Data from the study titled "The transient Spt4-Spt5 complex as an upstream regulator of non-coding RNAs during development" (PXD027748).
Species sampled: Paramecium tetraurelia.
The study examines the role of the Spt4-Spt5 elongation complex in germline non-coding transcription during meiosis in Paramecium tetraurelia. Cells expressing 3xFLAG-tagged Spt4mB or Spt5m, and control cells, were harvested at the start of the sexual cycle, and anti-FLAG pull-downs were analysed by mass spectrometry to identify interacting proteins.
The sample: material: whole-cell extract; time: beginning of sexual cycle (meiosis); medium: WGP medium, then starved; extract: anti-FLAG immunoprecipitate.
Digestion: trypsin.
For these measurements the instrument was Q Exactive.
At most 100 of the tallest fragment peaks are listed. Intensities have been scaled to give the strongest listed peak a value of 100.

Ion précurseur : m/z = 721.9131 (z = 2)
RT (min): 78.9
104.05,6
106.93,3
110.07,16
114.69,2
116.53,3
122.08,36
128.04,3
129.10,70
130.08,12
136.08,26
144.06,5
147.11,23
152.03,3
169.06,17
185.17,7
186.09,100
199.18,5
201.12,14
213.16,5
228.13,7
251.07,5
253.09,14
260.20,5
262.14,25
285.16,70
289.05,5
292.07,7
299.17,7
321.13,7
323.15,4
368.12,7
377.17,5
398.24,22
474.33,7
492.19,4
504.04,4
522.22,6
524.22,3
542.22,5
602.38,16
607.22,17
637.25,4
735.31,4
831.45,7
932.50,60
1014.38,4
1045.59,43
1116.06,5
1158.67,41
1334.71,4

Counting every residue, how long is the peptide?
14 residues.

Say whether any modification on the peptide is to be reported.
Modifications to report: none.

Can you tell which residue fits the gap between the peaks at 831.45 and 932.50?
They sit 101.05 apart, and that matches threonine (T) (residue mass 101.05).

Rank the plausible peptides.
#1 GQVLITNDGATILK (0.99)

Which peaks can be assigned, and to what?
129.10: y1-H2O | 130.08: y1-NH3 | 147.11: y1 | 169.06: b2-NH3 | 185.17: internal VL-CO | 186.09: b2 | 213.16: internal VL | 228.13: internal QV | 260.20: y2 | 285.16: b3 | 398.24: b4 | 474.33: y4 | 602.38: y6 | 831.45: y8 | 932.50: y9 | 1045.59: y10 | 1158.67: y11

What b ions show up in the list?
b2, b3 and b4.

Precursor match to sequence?
Error in ppm: -1.7 (calculated m/z 721.9143).